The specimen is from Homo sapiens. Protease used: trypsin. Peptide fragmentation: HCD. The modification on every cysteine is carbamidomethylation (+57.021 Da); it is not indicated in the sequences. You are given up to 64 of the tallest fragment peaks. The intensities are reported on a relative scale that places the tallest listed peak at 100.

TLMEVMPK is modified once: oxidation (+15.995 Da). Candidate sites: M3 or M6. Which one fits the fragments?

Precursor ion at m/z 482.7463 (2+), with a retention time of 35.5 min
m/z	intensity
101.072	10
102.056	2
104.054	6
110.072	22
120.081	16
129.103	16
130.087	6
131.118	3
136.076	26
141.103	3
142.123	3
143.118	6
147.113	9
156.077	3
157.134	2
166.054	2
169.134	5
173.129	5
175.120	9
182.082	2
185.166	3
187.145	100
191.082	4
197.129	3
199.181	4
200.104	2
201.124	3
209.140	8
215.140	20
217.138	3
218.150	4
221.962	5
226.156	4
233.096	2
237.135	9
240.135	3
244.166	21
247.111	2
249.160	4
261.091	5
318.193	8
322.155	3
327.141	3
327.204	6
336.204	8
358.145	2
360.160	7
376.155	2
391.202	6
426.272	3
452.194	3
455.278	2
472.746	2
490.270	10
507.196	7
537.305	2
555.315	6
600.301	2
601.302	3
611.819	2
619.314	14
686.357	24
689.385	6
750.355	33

Take y3 at 391.202, y4 at 490.270 and y5 at 619.314: this evidence fits M6 and not M3. It sits on M6: TLMEVM[Oxidation]PK.

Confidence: 0.99
Fragment assignments: 102.056 -> imm(E), 104.054 -> imm(M), 129.103 -> y1-H2O, 130.087 -> y1-NH3, 147.113 -> y1, 187.145 -> a2, 197.129 -> b2-H2O, 215.140 -> b2, 226.156 -> y2-H2O, 233.096 -> ME-CO internal, 244.166 -> y2, 247.111 -> VM[Oxidation] internal, 261.091 -> ME internal, 327.204 -> y3-CH4SO, 358.145 -> EVM[Oxidation]-H2O internal, 360.160 -> MEV internal, 376.155 -> EVM[Oxidation] internal, 391.202 -> y3, 426.272 -> y4-CH4SO, 490.270 -> y4, 507.196 -> MEVM[Oxidation] internal, 555.315 -> y5-CH4SO, 601.302 -> y5-H2O, 619.314 -> y5, 686.357 -> y6-CH4SO, 750.355 -> y6